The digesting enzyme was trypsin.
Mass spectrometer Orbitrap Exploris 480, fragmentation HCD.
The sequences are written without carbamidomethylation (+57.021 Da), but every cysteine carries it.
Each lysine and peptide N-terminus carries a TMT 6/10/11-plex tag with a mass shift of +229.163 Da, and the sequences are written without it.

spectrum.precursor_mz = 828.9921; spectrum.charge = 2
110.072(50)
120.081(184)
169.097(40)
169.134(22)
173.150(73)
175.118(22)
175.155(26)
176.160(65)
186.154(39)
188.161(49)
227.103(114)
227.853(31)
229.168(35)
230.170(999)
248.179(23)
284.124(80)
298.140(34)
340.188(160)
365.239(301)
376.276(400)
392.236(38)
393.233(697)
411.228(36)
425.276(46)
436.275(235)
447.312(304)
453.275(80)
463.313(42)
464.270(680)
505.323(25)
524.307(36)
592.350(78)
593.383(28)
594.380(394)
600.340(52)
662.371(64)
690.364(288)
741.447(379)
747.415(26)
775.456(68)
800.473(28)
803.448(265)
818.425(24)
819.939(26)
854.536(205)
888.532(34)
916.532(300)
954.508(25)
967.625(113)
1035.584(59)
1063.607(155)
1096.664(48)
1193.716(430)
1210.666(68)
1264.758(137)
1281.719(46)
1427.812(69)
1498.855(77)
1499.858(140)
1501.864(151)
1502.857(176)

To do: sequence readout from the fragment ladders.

A neutral mass of 1655.970 Da follows from the precursor at m/z 828.9921 with charge 2+.

Take water plus a proton (19.018) as the start and read the y series from the C-terminus:
y1 376.276: +357.258 = K(+229.16)
y2 447.312: +71.036 = A
y3 594.380: +147.068 = F
y4 741.447: +147.067 = F
y5 854.536: +113.089 = L/I
y6 967.625: +113.089 = L/I
y7 1096.664: +129.039 = E
y8 1193.716: +97.052 = P
y9 1264.758: +71.042 = A
MH+ minus the last y ion: 392.22 = Y with the terminal +229.16

b series read N-terminus first; origin at a proton (1.007):
b1 393.233: +392.226 = Y with the terminal +229.16
b2 464.270: +71.037 = A
b4 690.364: +226.094 = maybe E + P; order not shown
b5 803.448: +113.084 = L/I
b6 916.532: +113.084 = L/I
b7 1063.607: +147.075 = F
b8 1210.666: +147.059 = F
b9 1281.719: +71.053 = A
Last b ion to whole peptide (MH+, less water): 357.25 = K(+229.16)

The matched sequence, YAPELLFFAK, has a theoretical mass of 1655.969 Da. The ladders do not distinguish L from I.

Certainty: 0.99
Annotated peaks:
Imm-F: 120.081
internal-AP: 169.097
internal-PE: 227.103
tag ion: 230.170
internal-APE: 298.140
internal-PEL: 340.188
a1: 365.239
y1: 376.276
b1: 393.233
a2: 436.275
y2: 447.312
b2: 464.270
y3: 594.380
internal-PELLF: 600.340
a4: 662.371
b4: 690.364
y4: 741.447
a5: 775.456
b5: 803.448
y5: 854.536
b6: 916.532
y6: 967.625
b7: 1063.607
y7: 1096.664
y8: 1193.716
b8: 1210.666
y9: 1264.758
b9: 1281.719